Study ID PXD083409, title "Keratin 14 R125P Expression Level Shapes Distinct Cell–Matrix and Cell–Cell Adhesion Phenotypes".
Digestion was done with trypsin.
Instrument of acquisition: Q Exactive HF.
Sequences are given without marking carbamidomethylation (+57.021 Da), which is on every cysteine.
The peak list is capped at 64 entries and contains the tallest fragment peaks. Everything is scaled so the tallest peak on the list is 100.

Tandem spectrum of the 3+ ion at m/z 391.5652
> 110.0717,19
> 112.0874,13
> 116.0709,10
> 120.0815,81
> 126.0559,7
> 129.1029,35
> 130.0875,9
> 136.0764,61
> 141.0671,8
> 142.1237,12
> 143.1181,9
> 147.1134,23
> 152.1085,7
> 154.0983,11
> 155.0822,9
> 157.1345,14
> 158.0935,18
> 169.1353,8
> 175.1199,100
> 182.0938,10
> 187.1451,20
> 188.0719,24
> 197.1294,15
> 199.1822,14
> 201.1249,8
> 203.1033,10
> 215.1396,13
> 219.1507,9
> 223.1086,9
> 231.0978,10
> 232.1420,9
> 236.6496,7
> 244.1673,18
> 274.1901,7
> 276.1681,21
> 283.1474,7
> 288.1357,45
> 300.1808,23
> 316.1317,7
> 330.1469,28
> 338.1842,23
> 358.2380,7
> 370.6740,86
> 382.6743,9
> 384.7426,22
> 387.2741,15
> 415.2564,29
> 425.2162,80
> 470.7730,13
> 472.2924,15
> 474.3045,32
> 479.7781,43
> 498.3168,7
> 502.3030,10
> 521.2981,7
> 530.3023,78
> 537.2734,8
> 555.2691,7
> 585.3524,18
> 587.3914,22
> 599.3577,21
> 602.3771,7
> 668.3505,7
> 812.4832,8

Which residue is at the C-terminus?
R, arginine.

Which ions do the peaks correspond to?
175.1199 y(1) | 602.3771 y(5) | 358.2380 y(6)^2+ | 415.2564 y(7)^2+ | 479.7781 y(8)^2+ | 530.3023 y(9)^2+ | 215.1396 b(2) | 158.0935 y(1)-17 | 498.3168 y(4)-17 | 585.3524 y(5)-17 | 812.4832 y(7)-17 | 470.7730 y(8)-18^2+ | 521.2981 y(9)-18^2+ | 197.1294 b(2)-18 | 187.1451 a(2) | 112.0874 imm(R-17)

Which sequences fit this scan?
LTENLSALRR - secure, 99%

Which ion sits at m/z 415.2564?
mz=415.2564; ion=y(7)^2+; description=the last 7 residues (NLSALRR), charge 2+

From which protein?
Protein bicaudal D homolog 2 (BICD2, Q8TD16), residues 390 to 399.

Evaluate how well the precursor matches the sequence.
The theoretical value, m/z 391.5630, yields a relative error of +5.5 ppm.

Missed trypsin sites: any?
Yes; the enzyme missed 1, after R9.